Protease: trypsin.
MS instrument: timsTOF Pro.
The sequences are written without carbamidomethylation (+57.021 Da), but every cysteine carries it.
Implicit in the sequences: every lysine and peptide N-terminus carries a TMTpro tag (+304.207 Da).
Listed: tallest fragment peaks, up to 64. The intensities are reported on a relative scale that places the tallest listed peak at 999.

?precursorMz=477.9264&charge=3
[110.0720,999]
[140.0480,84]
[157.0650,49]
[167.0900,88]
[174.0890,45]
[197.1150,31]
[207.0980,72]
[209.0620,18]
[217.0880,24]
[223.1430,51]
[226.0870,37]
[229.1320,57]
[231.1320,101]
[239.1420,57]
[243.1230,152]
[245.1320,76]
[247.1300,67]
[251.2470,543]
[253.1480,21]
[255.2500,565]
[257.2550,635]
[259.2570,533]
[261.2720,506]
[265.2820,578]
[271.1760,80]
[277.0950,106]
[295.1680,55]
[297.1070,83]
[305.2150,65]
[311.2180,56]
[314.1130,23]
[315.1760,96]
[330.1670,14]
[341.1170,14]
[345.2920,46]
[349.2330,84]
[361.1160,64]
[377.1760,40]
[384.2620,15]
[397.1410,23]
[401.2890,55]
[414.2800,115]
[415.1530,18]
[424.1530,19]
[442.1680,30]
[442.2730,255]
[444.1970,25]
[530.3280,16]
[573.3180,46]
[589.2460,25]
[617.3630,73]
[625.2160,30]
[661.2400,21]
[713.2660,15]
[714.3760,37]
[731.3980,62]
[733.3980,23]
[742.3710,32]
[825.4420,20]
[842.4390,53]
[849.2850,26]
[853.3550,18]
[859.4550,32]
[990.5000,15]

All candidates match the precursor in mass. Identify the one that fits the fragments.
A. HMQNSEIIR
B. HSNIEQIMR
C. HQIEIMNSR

A fits best. Matched b and y fragment ions: 8 for A, 2 for B and 2 for C.

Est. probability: 99%
Peak annotations: 110.07 = imm. H | 271.18 = y2-NH3 | 305.22 = cleaved tag | 330.17 = int SEI | 384.26 = y3-NH3 | 401.29 = y3 | 414.28 = a1 | 442.27 = b1 | 530.33 = y4 | 573.32 = b2 | 617.36 = y5 | 714.38 = y6-NH3 | 731.40 = y6 | 842.44 = y7-NH3 | 859.46 = y7 | 990.50 = y8